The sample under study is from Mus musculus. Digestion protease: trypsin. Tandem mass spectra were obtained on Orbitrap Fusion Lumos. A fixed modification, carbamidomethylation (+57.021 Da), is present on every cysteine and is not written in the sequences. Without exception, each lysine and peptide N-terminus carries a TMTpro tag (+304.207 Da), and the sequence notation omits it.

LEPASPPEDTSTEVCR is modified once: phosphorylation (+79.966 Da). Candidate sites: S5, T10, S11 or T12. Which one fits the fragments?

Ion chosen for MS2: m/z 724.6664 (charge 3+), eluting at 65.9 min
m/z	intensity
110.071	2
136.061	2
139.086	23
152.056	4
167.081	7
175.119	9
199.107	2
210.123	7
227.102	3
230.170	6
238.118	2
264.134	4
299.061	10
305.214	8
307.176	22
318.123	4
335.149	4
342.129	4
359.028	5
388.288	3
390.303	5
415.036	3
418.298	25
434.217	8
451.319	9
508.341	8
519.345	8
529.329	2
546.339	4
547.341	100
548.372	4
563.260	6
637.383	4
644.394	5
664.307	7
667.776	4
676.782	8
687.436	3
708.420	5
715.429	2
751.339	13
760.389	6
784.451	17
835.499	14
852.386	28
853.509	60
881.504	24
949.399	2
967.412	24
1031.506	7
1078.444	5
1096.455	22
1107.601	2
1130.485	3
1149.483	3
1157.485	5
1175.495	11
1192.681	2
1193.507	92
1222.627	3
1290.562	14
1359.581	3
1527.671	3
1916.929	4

The modified site is S5, giving LEPAS(ph)PPEDTSTEVCR. Compatible with y(7) at 852.386, y(8) at 967.412 and y(10) at 1193.507: S5. Not compatible: T10. The ions y(7) at 852.386, y(8) at 967.412 and y(10) at 1193.507 fit S5 and not S11. Looking at y(7) at 852.386, y(8) at 967.412 and y(10) at 1193.507, the match is with S5, not with T12.

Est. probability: 0.99
Peak identities:
| m/z | ion |
|---|---|
| 175.12 | y(1) |
| 199.11 | internal EP-CO |
| 227.10 | internal EP |
| 305.21 | cleaved tag |
| 318.12 | y(2)-NH3 |
| 335.15 | y(2) |
| 342.13 | internal PED |
| 390.30 | a(1) |
| 418.30 | b(1) |
| 434.22 | y(3) |
| 519.35 | a(2) |
| 529.33 | b(2)-H2O |
| 547.34 | b(2) |
| 563.26 | y(4) |
| 644.39 | b(3) |
| 664.31 | y(5) |
| 687.44 | a(4) |
| 715.43 | b(4) |
| 751.34 | y(6) |
| 784.45 | b(5)-H3PO4 |
| 852.39 | y(7) |
| 881.50 | b(6)-H3PO4 |
| 949.40 | y(8)-H2O |
| 967.41 | y(8) |
| 1078.44 | y(9)-H2O |
| 1096.46 | y(9) |
| 1107.60 | b(8)-H3PO4 |
| 1175.50 | y(10)-H2O |
| 1193.51 | y(10) |
| 1222.63 | b(9)-H3PO4 |
| 1290.56 | y(11) |
| 1359.58 | y(12)-H3PO4 |
| 1527.67 | y(14)-H3PO4 |